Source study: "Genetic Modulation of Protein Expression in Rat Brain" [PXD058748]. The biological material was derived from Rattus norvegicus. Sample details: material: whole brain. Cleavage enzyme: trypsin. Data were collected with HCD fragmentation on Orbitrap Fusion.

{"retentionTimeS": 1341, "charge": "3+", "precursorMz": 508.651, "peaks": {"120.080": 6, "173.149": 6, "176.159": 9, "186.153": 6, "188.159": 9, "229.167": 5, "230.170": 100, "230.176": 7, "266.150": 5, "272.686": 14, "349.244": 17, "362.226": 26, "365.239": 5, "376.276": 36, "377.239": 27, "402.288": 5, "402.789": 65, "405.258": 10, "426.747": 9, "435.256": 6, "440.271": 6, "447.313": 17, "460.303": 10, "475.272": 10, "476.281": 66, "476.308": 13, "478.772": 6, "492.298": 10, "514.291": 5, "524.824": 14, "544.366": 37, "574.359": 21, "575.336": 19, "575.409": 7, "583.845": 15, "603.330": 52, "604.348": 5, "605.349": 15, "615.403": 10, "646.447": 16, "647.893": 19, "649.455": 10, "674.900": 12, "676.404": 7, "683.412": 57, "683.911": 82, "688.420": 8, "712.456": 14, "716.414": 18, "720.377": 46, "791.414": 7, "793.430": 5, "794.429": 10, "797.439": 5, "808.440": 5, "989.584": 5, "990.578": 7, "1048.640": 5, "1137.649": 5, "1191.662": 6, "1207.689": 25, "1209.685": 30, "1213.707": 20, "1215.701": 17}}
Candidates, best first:
#1 (+229.16)-FVEDAK(+229.16)K(+229.16) (confidence 0.99)
PTMs: a TMT 6/10/11-plex tag on the N-terminus, a TMT 6/10/11-plex tag on K6 and a TMT 6/10/11-plex tag on K7
Calculated mass: 1522.9328 Da
Matched intensity: 33%
Bonds covered: 6 of 6
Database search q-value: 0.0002
Protein match: Carbonyl reductase (NADPH) (O08559)
Location: 175-181
Protein's organism: Rattus norvegicus
Stretches of unproven order: none
Fragment matches:
tag ion: 230.170
y3^2: 402.789
b4: 720.377
y1: 376.276
b1: 377.239
y6^2: 574.359
a1: 349.244
b3: 605.349
y5^2: 524.824
b2: 476.308
y4^2: 460.303
b5: 791.414
F immonium: 120.080
y5: 1048.640